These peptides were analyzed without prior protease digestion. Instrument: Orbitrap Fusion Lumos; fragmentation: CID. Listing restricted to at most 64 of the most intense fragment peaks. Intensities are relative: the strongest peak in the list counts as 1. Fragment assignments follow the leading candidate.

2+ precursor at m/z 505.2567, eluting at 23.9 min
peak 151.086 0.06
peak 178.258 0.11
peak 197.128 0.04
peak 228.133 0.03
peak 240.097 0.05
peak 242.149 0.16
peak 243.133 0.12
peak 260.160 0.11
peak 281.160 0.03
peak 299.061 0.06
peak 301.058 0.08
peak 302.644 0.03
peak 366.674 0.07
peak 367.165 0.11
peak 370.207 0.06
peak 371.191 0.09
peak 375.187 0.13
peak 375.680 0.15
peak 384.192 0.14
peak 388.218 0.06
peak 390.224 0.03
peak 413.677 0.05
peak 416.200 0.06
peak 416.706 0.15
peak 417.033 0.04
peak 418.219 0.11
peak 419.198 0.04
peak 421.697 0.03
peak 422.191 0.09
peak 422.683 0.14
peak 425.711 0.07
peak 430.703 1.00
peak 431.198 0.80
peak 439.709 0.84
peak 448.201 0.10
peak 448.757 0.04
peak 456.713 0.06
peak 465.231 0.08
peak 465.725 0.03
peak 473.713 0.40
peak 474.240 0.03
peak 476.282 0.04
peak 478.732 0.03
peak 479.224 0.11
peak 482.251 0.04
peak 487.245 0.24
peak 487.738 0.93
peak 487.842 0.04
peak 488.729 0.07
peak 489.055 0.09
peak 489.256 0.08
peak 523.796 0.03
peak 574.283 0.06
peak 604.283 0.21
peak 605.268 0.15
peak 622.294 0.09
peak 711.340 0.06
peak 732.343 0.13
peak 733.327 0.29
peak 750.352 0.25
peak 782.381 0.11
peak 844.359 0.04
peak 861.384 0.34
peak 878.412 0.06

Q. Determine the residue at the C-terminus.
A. That is leucine or isoleucine (L/I).

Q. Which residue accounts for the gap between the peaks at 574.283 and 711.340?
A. Peak-to-peak difference 137.057; matches histidine (H), residue mass 137.059.

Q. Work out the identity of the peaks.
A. 260.16 y_2; 388.22 y_3; 574.28 y_5; 711.34 y_6; 782.38 y_7; 228.13 b_2; 622.29 b_6; 750.35 b_7; 375.68 b_7++; 878.41 b_8; 439.71 b_8++; 242.15 y_2-H2O; 243.13 y_2-NH3; 370.21 y_3-H2O; 371.19 y_3-NH3; 281.16 b_3-H2O; 418.22 b_4-H2O; 489.26 b_5-H2O; 604.28 b_6-H2O; 605.27 b_6-NH3; 302.64 b_6-H2O++; 732.34 b_7-H2O; 733.33 b_7-NH3; 366.67 b_7-H2O++; 367.17 b_7-NH3++; 861.38 b_8-NH3; 430.70 b_8-H2O++; 431.20 b_8-NH3++

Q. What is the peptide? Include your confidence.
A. QVAHADQQL, 99%

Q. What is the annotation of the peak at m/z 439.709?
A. Peak at m/z 439.709, assigned b_8++: the first 8 residues (QVAHADQQ), charge 2+.

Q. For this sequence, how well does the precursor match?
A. m/z (calc) = 505.2567; error = 0.0 ppm.

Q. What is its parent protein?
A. Nuclear mitotic apparatus protein 1 (NUMA1, Q14980), residues 1686 to 1694.